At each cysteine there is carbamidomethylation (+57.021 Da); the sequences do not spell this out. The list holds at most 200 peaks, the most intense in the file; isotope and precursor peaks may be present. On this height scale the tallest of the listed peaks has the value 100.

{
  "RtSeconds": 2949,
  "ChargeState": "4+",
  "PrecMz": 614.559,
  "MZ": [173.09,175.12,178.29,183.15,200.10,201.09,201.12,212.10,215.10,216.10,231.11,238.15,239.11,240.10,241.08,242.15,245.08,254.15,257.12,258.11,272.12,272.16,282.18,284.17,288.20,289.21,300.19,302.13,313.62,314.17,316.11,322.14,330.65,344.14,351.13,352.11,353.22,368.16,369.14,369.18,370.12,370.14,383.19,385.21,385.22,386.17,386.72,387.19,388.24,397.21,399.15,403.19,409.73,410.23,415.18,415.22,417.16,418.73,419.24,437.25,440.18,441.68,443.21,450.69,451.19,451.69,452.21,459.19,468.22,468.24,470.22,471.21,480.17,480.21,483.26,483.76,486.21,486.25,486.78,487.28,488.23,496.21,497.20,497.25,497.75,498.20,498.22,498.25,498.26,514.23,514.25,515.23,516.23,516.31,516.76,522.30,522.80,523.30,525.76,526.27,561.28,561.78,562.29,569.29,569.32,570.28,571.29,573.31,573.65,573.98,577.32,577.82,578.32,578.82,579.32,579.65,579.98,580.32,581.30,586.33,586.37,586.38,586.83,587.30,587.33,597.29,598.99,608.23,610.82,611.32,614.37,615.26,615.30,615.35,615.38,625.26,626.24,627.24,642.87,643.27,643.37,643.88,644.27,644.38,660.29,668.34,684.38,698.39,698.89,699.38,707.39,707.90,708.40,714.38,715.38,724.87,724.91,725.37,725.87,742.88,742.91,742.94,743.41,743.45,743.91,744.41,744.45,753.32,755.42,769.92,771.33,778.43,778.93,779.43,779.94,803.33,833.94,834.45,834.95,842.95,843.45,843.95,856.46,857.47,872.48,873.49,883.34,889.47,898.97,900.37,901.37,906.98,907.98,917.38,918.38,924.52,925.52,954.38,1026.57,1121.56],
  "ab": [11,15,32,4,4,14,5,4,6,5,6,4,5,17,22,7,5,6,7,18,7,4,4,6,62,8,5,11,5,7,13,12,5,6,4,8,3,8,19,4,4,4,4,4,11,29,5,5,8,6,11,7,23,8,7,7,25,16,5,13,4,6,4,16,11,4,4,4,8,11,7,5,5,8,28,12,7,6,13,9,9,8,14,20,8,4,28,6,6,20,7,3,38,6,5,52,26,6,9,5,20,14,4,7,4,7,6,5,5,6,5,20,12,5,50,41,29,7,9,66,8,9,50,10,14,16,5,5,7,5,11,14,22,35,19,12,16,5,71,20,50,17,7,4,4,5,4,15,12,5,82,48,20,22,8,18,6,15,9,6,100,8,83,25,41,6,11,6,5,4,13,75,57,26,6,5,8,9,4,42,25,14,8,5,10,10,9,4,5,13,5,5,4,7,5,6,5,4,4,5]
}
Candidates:
1. QEQQEQEAAELQAVTAIAEGRR, high
Molecular formula: C100H167N33O39
Calculated mass: 2454.2099 Da
Intensity explained: 55%
Protein's organism: Escherichia coli
Observed mass: 2454.207 Da
Residues whose order the peaks leave open: Q1-E2, A16-E19, G20-R21
Marked peaks: 742.91 y14 2+; 743.41 y14 2+ iso1; 707.39 y13 2+; 778.43 y15 2+; 642.87 y12 2+; 586.33 y11 2+; 778.93 y15 2+ iso1; 522.30 y10 2+; 586.83 y11 2+ iso1; 643.37 y12 2+ iso1; 707.90 y13 2+ iso1; 842.95 y16 2+; 743.91 y14 2+ iso2; 386.17 b3; 779.43 y15 2+ iso2; 522.80 y10 2+ iso1; 843.45 y16 2+ iso1; 241.08 b2-NH3; 708.40 y13 2+ iso2; 514.23 b4; 577.82 y11-NH3 2+; 643.27 b5; 369.14 b3-NH3; 258.11 b2; 240.10 b2-H2O; 643.88 y12 2+ iso2; 626.24 b5-NH3; 175.12 y1; 698.39 y13-H2O 2+; 587.33 y11 2+ iso2; 201.09 int(EA); 843.95 y16 2+ iso2; 497.20 b4-NH3; 486.78 y9 2+; 900.37 b7; 771.33 b6; 437.25 y8 2+; 698.89 y13-H2O 2+ iso1; 578.32 y11-NH3 2+ iso1; 625.26 b5-H2O; 173.09 int(TA); 883.34 b7-NH3; 487.28 y9 2+ iso1; 834.45 y16-H2O 2+ iso1; 388.24 y3; 496.21 b4-H2O; 856.46 y8-NH3; 368.16 b3-H2O; 833.94 y16-H2O 2+; 242.15 int(LQ); 272.12 int(EAA); 314.17 int(AEL); 644.27 b5 iso1; 257.12 int(QQ); 779.94 y15 2+ iso3; 744.41 y14 2+ iso3; 523.30 y10 2+ iso2; 254.15 int(AVT-H2O); 753.32 b6-H2O; 571.29 y5-NH3; 906.98 y17 2+; 901.37 b7 iso1; 386.72 y7 2+; 578.82 y11-NH3 2+ iso2; 755.42 y7-NH3; 627.24 b5-NH3 iso1; 857.47 y8-NH3 iso1; 577.32 y11-H2O 2+; 201.12 int(VT); 1026.57 y10-NH3; 684.38 y6-NH3; 370.14 b3-NH3 iso1; 834.95 y16-H2O 2+ iso2; 769.92 y15-NH3 2+; 954.38 b8-NH3; 200.10 int(QA); 272.16 int(AVT); 498.20 b4-NH3 iso1; 385.21 int(AAEL); 644.38 y12 2+ iso3; 515.23 b4 iso1

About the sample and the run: Sample from Escherichia coli. Experimental condition: run type: fraction series; strain: K12; material: affinity pull-down eluate from cell lysate; genotype: SPA-tagged yacL; treatment: anti-FLAG pull-down, bait YacL; extract: sulfo-SDA crosslinked tryptic peptides, peptide size exclusion fraction; fraction: SEC fraction 08. Protease for the digest: trypsin. Instrument | Orbitrap Fusion Lumos.